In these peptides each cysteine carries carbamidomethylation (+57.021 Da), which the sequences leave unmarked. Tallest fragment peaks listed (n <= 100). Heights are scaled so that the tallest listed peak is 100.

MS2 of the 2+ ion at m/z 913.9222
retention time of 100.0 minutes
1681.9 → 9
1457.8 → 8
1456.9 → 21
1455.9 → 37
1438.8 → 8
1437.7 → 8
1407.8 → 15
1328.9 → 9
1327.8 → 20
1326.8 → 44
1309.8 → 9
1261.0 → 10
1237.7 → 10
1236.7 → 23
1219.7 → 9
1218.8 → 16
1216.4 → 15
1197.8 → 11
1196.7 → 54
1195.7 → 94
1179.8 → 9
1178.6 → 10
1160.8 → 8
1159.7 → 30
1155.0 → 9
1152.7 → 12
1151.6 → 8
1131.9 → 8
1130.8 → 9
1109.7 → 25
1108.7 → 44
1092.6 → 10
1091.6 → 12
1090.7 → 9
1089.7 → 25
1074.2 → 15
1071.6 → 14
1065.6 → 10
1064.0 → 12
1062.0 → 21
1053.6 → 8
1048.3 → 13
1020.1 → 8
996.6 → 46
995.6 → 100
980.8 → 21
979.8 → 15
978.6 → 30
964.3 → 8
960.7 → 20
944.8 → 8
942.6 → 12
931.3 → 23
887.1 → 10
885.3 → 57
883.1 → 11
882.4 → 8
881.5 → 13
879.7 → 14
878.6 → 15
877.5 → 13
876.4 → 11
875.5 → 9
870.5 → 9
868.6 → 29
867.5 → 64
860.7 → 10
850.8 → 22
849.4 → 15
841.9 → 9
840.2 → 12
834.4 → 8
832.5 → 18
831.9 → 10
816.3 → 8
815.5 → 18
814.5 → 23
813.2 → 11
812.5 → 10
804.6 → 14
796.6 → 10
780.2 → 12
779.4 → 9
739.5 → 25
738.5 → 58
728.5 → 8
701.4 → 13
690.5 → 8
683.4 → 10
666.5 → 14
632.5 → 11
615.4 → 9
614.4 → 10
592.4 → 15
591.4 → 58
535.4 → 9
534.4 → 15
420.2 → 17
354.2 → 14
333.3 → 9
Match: GQSVEMSIQEFGNSWK
Estimated confidence: 99%
PTMs: none; Elemental formula: C79H119N21O27S; Backbone bonds with an ion: 11 of 15; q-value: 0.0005; Measured neutral mass: 1825.830 Da; Residues the ladder does not order: G1-V4, W15-K16
Marked peaks:
ion	m/z
y2	333.3
y3	420.2
y4	534.4
y5	591.4
y6	738.5
y7	867.5
y8	995.6
y9	1108.7
y10	1195.7
y11	1326.8
y12	1455.9
y12^2	728.5
b6	632.5
b8	832.5
b9	960.7
b10	1089.7
b11	1236.7
b13	1407.8
y8-NH3	978.6
y11-NH3	1309.8
b6-H2O	614.4
b7-H2O	701.4
b8-H2O	814.5
b9-H2O	942.6
b10-H2O	1071.6
a8	804.6
y5 M+1	592.4
y6 M+1	739.5
y7 M+1	868.6
y8-NH3 M+1	979.8
y8 M+1	996.6
y9 M+1	1109.7
y10 M+1	1196.7
b11 M+1	1237.7
y11 M+1	1327.8
y12 M+1	1456.9

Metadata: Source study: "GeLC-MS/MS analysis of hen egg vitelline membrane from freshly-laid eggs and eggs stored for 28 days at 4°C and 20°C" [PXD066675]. Source species: Gallus gallus. Conditions of this sample: strain: Lohmann Tradition laying hens; material: egg vitelline membrane; time: 0 days (freshly laid); treatment: none (freshly laid). For digestion, trypsin was used. Instrument of acquisition: LTQ Orbitrap Velos. Expect fragment mass errors of up to 0.5 m/z.